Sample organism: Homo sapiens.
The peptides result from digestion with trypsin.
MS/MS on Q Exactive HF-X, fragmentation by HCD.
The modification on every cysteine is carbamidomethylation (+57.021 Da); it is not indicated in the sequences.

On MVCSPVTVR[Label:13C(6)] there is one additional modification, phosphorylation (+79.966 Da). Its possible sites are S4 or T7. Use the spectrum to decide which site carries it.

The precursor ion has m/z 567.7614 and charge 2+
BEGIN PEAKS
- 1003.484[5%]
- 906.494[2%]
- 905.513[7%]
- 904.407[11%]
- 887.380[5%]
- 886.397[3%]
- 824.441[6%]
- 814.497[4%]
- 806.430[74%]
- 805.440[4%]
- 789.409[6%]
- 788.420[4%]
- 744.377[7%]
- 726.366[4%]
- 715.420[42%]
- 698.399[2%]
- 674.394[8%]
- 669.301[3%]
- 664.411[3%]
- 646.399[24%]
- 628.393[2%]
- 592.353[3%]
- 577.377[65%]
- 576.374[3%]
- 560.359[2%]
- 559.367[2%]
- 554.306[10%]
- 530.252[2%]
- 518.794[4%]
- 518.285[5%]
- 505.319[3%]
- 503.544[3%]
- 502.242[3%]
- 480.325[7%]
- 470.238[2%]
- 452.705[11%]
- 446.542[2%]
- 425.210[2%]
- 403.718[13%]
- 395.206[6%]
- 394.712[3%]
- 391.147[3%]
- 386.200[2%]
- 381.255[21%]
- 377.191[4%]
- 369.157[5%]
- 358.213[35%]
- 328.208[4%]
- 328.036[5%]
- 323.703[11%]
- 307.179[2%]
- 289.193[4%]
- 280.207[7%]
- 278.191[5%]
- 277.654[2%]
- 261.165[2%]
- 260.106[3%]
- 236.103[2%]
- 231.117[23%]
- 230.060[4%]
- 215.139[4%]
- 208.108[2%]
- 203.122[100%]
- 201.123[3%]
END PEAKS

S4 is the modified position, so the peptide reads MVCS[Phospho]PVTVR[Label:13C(6)]. Compatible with y3 at 381.255, y4 at 480.325 and y5 at 577.377: S4. Not compatible: T7.

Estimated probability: 99%
Peaks accounted for:
y2 280.207
y3 381.255
y4 480.325
y5 577.377
y5(2+) 289.193
y6 744.377
y7 904.407
y7(2+) 452.705
y8 1003.484
y8(2+) 502.242
b2 231.117
b3 391.147
y5-H2O 559.367
y6-H3PO4 646.399
y6-H2O 726.366
y6-H3PO4(2+) 323.703
y7-H3PO4 806.430
y7-H2O 886.397
y7-NH3 887.380
y7-H3PO4(2+) 403.718
a2 203.122
internal-VT 201.123
internal-VC 260.106
internal-CS[Phospho] 328.036